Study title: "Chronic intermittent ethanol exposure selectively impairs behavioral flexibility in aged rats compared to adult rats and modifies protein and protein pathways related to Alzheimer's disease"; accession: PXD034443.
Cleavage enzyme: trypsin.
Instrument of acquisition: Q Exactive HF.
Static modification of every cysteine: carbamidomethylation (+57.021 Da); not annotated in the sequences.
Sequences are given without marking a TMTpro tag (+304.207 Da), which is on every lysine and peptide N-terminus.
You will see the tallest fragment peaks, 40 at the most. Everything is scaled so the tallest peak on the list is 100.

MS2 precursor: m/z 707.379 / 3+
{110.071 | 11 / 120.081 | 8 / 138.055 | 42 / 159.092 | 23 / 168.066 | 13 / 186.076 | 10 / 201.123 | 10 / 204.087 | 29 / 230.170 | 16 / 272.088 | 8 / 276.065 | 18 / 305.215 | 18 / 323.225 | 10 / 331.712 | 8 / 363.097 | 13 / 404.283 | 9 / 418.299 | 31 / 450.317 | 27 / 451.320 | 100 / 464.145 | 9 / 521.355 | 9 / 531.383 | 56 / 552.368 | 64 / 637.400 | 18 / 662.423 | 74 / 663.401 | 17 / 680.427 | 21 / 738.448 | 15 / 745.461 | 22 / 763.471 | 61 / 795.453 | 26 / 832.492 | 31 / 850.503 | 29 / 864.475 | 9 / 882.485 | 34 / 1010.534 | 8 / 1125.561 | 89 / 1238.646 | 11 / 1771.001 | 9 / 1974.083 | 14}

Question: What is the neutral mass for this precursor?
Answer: 2119.115 Da, from (m/z − 1.00728) × 3.

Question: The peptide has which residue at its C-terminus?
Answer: It is lysine (K).

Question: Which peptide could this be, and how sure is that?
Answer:
  LLMTSCDLSDQTK (confidence 0.99)

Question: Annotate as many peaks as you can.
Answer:
201.12	internal LS
276.07	internal CD
305.22	whole tag
331.71	y3-18^2
363.10	internal SCD
418.30	b1
451.32	y1
464.15	internal TSCD
531.38	b2
552.37	y2
662.42	b3
663.40	y3-17
680.43	y3
745.46	b4-18
763.47	b4
795.45	y4
832.49	b5-18
850.50	b5
864.48	y5-18
882.49	y5
1010.53	b6
1125.56	b7
1238.65	b8

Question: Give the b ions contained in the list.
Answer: b1, b2, b3, b4, b5, b6, b7 and b8.

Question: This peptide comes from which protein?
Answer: cGMP-dependent 3',5'-cyclic phosphodiesterase (Pde2a, Q01062), residues 790 to 802.

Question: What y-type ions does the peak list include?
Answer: y1, y2, y3, y4 and y5.